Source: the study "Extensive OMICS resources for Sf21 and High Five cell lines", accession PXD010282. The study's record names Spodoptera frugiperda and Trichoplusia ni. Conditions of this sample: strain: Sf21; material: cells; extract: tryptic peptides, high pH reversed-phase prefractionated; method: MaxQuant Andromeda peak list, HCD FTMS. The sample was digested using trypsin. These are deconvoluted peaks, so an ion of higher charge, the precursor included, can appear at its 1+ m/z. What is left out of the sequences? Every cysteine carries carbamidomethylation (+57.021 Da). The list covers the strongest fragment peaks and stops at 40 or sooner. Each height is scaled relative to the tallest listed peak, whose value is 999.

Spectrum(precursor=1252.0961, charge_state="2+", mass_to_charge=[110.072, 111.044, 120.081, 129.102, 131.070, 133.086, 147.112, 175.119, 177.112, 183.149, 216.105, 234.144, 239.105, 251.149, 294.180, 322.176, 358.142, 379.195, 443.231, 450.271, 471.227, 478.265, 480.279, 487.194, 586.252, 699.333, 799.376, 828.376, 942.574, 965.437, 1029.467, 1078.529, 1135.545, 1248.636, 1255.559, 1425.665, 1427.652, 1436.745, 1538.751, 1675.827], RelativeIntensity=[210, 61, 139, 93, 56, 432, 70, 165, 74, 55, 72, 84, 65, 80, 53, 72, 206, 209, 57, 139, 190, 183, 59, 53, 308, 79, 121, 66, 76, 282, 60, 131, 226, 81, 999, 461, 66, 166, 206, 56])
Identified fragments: y1 175.12, y6 799.38, y8 1029.47, y10 1255.56, y12 1425.67, y13 1538.75, b3 358.14, b4 471.23, b5 586.25, b6 699.33, b7 828.38, b8 965.44, b9 1078.53, b10 1135.55, b11 1248.64, a4 443.23, int(HL) 251.15, imm(H) 110.07
Candidates:
* LM(ox)N(-nh3)LDLEHLGIPETEYSCTIR [favoured]
Observed mass: 2502.178 Da